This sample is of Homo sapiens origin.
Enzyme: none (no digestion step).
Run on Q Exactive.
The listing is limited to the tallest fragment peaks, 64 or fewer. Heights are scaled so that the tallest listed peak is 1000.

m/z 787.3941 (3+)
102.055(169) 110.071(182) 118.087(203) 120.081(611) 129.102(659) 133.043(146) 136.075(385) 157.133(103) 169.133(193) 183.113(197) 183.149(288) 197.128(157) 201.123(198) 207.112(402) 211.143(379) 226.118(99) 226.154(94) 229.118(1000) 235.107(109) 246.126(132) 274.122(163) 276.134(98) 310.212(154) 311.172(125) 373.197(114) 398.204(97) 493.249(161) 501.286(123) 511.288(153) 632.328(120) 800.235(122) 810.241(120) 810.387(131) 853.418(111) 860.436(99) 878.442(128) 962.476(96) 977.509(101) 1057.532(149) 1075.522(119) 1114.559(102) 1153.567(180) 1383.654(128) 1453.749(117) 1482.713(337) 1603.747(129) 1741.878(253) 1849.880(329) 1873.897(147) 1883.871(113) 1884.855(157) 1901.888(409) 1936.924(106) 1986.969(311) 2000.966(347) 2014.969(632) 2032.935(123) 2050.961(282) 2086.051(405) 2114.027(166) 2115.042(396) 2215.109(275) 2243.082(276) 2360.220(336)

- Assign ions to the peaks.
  {"118.087": "y1 +V", "878.442": "y7", "977.509": "y8 +V", "1849.880": "y16", "1936.924": "y17 +S", "2050.961": "y18 +N", "1075.522": "y19^2 +V", "211.143": "b2 +LP", "310.212": "b3 +V", "511.288": "b5 +NS", "853.418": "b8 +PMN", "1153.567": "b11 +KGD", "1383.654": "b13 +TE", "1482.713": "b14 +V", "1741.878": "b16 +MK", "1901.888": "b17 +C[Carbamidomethyl]", "2014.969": "b18 +I", "2114.027": "b19 +V", "1057.532": "b19^2", "2243.082": "b20 +E", "229.118": "y2-18", "860.436": "y7-18", "2032.935": "y18-18", "1883.871": "b17-18", "1884.855": "b17-17", "183.149": "a2", "1873.897": "a17", "1986.969": "a18", "2086.051": "a19", "169.133": "internal PV-28", "197.128": "internal PV", "246.126": "internal C[Carbamidomethyl]I-28", "274.122": "internal C[Carbamidomethyl]I", "311.172": "internal PVN", "398.204": "internal PVNS", "501.286": "internal KC[Carbamidomethyl]IV", "102.055": "immonium E", "133.043": "immonium C(cam)", "2115.042": "b19 M+1"}

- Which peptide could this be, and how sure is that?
  LPVNSPMNKGDTEVMKC[Carbamidomethyl]IVEV
Assignment confidence: 0.99

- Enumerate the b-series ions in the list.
  b2, b3, b5, b8, b11, b13, b14, b16, b17, b18, b19 and b20.

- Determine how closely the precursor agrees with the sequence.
  Compared with the calculated m/z (787.3935), the error amounts to +0.8 ppm.